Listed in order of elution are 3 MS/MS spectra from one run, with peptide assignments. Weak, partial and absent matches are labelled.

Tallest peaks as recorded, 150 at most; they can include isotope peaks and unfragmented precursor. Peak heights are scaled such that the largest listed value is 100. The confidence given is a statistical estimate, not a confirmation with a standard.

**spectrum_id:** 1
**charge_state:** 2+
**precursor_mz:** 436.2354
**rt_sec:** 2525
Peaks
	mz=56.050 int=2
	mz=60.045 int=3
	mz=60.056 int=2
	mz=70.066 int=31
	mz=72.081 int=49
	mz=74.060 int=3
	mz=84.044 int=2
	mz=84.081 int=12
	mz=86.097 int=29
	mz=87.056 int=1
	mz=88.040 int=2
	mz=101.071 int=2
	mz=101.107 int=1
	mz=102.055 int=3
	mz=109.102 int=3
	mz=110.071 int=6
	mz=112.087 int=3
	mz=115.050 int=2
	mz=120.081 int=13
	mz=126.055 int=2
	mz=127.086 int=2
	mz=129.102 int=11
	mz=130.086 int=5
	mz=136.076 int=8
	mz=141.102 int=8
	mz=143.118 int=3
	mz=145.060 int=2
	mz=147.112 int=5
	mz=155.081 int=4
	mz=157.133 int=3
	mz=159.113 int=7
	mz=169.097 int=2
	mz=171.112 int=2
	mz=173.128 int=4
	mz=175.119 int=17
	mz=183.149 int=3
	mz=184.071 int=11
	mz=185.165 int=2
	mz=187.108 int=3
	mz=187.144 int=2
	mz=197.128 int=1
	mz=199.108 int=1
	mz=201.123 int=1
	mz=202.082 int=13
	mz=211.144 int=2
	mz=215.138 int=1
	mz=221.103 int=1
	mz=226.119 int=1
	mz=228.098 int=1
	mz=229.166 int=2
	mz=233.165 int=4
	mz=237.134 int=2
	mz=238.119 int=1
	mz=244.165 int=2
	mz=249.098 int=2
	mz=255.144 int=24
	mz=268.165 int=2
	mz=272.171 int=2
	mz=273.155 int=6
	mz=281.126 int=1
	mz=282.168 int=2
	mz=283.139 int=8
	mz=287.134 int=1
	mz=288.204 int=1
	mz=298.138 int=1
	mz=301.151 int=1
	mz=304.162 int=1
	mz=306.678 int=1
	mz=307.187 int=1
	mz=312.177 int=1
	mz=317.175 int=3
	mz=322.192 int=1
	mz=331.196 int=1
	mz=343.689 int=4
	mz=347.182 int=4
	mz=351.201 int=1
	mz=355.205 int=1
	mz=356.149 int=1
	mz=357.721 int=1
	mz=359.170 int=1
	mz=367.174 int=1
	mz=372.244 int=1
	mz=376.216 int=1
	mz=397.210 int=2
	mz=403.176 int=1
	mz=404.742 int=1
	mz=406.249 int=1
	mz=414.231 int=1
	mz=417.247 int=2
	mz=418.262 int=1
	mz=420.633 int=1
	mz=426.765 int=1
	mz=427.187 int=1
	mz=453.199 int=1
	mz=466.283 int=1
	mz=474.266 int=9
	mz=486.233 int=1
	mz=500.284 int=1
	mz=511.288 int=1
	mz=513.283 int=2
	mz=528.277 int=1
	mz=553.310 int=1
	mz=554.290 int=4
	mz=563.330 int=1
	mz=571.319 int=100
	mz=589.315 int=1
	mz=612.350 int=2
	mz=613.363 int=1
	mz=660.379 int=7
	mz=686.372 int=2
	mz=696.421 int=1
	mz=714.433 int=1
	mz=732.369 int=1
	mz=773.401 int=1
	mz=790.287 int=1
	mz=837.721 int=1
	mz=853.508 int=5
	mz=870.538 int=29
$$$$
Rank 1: NSVLPGER
Estimated probability: 65%
Interpreted peaks:
ion	m/z
y5	571.32
immonium V	72.08
immonium P	70.07
immonium L/I	86.10
y1	175.12
b2	202.08
b2-H2O	184.07
b3-H2O	283.14
SV-CO internal	159.11
a3	273.16
PG internal	155.08
y5-NH3	554.29
immonium E	102.06
immonium S	60.05
SV internal	187.11
LP-CO internal	183.15
immonium R-NH3	112.09
immonium E-H2O	84.04
b4-NH3	397.21
PG-CO internal	127.09
LPG internal	268.17
SV-H2O internal	169.10
LP internal	211.14
b3	301.15
a1	87.06
y2	304.16
b5	511.29
y5-H2O	553.31
b4	414.23
y2-NH3	287.13

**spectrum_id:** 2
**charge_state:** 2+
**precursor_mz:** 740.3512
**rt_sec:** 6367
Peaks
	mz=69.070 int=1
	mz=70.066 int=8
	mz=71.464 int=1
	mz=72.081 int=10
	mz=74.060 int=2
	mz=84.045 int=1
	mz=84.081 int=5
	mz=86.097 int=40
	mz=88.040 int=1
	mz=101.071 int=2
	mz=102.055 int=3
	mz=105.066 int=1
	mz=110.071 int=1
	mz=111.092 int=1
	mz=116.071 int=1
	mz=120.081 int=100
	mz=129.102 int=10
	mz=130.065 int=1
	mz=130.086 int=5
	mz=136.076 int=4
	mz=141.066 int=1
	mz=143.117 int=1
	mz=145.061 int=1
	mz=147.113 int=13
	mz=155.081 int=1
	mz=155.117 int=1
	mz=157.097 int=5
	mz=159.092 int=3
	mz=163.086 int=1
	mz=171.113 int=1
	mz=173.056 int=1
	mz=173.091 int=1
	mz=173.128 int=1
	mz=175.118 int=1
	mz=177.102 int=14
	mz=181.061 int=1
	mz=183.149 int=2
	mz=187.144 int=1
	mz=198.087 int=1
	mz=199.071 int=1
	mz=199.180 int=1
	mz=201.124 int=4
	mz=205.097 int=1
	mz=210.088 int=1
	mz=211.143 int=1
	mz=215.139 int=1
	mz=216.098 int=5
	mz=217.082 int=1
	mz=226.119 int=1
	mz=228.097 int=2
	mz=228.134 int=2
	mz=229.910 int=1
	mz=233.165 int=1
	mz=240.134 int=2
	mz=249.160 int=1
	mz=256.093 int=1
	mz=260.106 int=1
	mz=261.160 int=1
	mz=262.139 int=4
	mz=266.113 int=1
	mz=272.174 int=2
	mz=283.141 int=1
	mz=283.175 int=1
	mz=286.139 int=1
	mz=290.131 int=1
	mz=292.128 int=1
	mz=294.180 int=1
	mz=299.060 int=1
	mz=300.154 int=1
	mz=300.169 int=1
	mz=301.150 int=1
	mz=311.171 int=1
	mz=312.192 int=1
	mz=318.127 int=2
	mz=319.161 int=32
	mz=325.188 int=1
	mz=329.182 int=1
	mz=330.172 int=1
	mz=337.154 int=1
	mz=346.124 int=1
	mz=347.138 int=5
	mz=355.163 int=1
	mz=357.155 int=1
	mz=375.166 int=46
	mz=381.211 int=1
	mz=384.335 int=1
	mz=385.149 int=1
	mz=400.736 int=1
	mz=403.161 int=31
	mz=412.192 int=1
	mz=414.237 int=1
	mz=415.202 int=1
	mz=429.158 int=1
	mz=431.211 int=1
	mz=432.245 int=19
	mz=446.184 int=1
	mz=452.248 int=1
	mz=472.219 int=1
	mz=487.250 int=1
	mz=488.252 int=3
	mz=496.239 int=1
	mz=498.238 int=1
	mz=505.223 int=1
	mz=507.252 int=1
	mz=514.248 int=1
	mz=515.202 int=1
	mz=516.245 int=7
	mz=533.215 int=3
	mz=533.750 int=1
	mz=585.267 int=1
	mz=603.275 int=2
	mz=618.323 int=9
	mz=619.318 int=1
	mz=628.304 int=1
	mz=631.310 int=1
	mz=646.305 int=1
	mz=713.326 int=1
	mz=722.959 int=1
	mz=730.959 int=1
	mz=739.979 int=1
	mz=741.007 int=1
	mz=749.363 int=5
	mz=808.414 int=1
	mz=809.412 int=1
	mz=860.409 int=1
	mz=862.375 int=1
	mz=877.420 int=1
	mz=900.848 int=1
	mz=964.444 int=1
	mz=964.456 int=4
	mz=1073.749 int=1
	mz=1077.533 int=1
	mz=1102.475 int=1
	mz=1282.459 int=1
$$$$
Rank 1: [-17.0265]-QSGFLSQMWIGDK
Estimated probability: 99%
Bonds covered: 11 of 12
Species: Escherichia coli
Interpreted peaks:
ion	m/z
immonium F	120.08
a4	375.17
immonium L/I	86.10
y3	319.16
b4	403.16
y4	432.25
GF-CO internal	177.10
y1	147.11
y1-H2O	129.10
y5	618.32
b5	516.25
SQM internal	347.14
immonium K-NH3	84.08
SQ internal	216.10
y1-NH3	130.09
y6	749.36
y2	262.14
LS internal	201.12
y8	964.46
immonium W	159.09
a5	488.25
SQMW internal	533.22
b6	603.28
MW internal	318.13
a3	228.10
WI-CO internal	272.17
immonium Q	101.07
b6-H2O	585.27
b2	199.07
LSQ-H2O internal	311.17
GF internal	205.10
y3-H2O	301.15
QMW internal	446.18
b5-H2O	498.24
b2-H2O	181.06
a1	84.05
FL-CO internal	233.17
SQ-H2O internal	198.09
LS-CO internal	173.13
y7	877.42
IG-CO internal	143.12
IG internal	171.11
QM internal	260.11
LSQ internal	329.18
y9	1077.53
b8	862.38
GD internal	173.06
IGD internal	286.14
MW-CO internal	290.13
SG internal	145.06
MWI internal	431.21
b7-H2O	713.33
b3	256.09
WIGD internal	472.22
FL internal	261.16
immonium D	88.04
y4-H2O	414.24
b4-H2O	385.15
SGF internal	292.13
WI internal	300.17

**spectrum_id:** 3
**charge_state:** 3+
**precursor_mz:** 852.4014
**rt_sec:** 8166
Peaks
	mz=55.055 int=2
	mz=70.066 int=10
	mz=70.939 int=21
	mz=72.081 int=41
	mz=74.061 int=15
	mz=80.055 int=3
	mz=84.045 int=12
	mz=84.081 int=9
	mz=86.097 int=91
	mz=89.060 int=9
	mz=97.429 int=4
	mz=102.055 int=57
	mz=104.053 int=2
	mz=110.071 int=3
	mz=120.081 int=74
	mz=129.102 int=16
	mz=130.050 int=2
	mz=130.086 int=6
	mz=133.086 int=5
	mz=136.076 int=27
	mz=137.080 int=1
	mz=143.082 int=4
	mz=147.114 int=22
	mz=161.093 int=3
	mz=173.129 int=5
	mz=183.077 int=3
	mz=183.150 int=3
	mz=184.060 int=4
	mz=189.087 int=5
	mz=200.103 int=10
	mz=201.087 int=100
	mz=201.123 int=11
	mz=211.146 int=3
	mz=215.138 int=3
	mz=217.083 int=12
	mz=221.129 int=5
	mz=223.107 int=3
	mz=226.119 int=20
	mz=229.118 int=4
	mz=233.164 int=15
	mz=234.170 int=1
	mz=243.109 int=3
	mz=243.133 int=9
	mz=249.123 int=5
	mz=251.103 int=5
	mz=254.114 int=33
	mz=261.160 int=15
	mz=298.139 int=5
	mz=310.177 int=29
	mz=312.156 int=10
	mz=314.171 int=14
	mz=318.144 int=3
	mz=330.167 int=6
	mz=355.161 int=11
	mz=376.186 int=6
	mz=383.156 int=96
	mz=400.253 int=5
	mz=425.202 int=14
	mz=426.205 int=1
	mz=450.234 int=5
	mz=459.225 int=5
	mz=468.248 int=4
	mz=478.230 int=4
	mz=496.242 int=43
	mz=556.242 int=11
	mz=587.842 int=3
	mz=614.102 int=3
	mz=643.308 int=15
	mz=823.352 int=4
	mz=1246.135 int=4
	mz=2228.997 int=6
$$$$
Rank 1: [-17.0265]-QAAELFLDTVSTFTSYELMDYK
Estimated probability: 90%
Bonds covered: 9 of 21
Species: Homo sapiens
Interpreted peaks:
ion	m/z
AE internal	201.09
b4	383.16
immonium L/I	86.10
immonium F	120.08
immonium E	102.06
b5	496.24
immonium V	72.08
b3	254.11
y2	310.18
immonium Y	136.08
y1	147.11
a3	226.12
y1-H2O	129.10
LF internal	261.16
LF-CO internal	233.16
y1++	74.06
b6	643.31
AEL internal	314.17
y3	425.20
DT internal	217.08
a1	84.05
y4	556.24
a4	355.16
TV internal	201.12
LDT-H2O internal	312.16
EL internal	243.13
immonium K-NH3	84.08
LDT internal	330.17
FLD internal	376.19
b20-NH3	2229.00
y1-NH3	130.09
TF internal	249.12
TF-CO internal	221.13
TV-CO internal	173.13
SY internal	251.10
ST internal	189.09
b5-H2O	478.23
LD internal	229.12
a5	468.25
AA internal	143.08
EL-CO internal	215.14
SY-CO internal	223.11
ST-CO internal	161.09
b2	183.08
immonium M	104.05
immonium Y 13C	137.08
LF-CO internal 13C	234.17
y3 13C	426.21

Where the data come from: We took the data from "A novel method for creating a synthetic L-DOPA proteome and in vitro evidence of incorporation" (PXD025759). Material from Homo sapiens was analysed. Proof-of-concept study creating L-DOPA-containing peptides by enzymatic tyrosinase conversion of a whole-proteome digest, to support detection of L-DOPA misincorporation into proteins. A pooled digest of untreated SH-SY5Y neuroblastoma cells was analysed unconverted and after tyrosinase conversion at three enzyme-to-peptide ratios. Experimental condition: strain: SH-SY5Y; material: cell lysate tryptic digest (pooled, untreated cells); treatment: tyrosinase conversion; dose: tyrosinase:peptide 1:1. Proteolysis: trypsin. The instrument used was Q Exactive.